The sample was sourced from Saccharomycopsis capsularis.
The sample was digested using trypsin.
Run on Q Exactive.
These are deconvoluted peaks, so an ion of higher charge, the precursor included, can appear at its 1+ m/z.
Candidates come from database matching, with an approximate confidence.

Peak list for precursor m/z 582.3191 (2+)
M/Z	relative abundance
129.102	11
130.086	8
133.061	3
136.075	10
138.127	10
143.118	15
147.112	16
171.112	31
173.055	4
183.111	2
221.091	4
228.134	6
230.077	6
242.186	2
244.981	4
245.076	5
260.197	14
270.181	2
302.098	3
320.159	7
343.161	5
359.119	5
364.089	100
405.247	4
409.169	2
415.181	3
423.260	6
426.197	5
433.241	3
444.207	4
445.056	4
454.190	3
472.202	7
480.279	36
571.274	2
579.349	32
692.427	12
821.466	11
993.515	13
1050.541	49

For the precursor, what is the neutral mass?
In daltons, 1162.624, from (m/z − 1.00728) × 2.

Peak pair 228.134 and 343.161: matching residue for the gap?
Taking the difference yields 115.027, in agreement with aspartate (D), residue mass 115.027.

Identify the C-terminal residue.
Lysine, K.

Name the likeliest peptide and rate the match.
LGGDEIVGYLK, 0.99

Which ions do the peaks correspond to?
147.112 y1+, 260.197 y2+, 423.260 y3+, 480.279 y4+, 579.349 y5+, 692.427 y6+, 821.466 y7+, 993.515 y9+, 1050.541 y10+, 171.112 b2+, 228.134 b3+, 343.161 b4+, 472.202 b5+, 129.102 y1-H2O+, 130.086 y1-NH3+, 242.186 y2-H2O+, 405.247 y3-H2O+, 454.190 b5-H2O+, 143.118 a2+, 444.207 a5+, 173.055 int GD, 221.091 int GY, 230.077 int GGD, 245.076 int DE, 270.181 int IVG, 302.098 int GDE, 320.159 int VGY, 359.119 int GGDE, 415.181 int GDEI, 433.241 int IVGY, 136.075 imm(Y)